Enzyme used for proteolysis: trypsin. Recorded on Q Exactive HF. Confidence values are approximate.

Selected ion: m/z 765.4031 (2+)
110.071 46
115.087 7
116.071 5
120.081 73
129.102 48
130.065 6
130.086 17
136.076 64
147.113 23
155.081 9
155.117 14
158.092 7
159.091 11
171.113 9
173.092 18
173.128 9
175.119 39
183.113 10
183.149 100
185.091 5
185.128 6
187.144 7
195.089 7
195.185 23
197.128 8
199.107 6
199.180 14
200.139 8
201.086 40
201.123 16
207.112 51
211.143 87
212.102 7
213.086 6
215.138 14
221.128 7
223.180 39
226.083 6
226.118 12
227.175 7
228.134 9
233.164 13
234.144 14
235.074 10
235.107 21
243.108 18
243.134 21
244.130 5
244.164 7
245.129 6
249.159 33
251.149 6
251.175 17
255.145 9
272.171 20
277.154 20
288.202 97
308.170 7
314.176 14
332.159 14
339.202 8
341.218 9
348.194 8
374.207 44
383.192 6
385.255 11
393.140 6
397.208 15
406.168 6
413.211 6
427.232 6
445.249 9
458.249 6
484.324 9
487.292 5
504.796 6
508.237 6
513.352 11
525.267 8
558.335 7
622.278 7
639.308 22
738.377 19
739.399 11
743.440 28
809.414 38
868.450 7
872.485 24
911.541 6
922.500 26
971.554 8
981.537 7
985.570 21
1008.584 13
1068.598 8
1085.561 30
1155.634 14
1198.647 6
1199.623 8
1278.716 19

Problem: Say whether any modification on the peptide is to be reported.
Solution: Negative.

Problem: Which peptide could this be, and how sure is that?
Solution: SFPLYIAVNQYSK
Match probability: 0.99

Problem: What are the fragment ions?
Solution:
Imm-F	120.081
y1-H2O	129.102
y1-NH3	130.086
Imm-Y	136.076
y1	147.113
a2	207.112
y2	234.144
b2	235.107
b3	332.159
int YIA	348.194
int PLY	374.207
y3	397.208
int AVNQ	413.211
b4-H2O	427.232
b4	445.249
int PLYI	487.292
y4-NH3	508.237
y4	525.267
y5-NH3	622.278
y5	639.308
y6	738.377
y7	809.414
y8	922.500
y9	1085.561
y10	1198.647

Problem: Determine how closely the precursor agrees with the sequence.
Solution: From the calculated m/z, 765.4036, an error of -0.6 ppm follows.

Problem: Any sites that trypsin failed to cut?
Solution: Missed cleavages: none.

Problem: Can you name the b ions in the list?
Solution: b2, b3 and b4.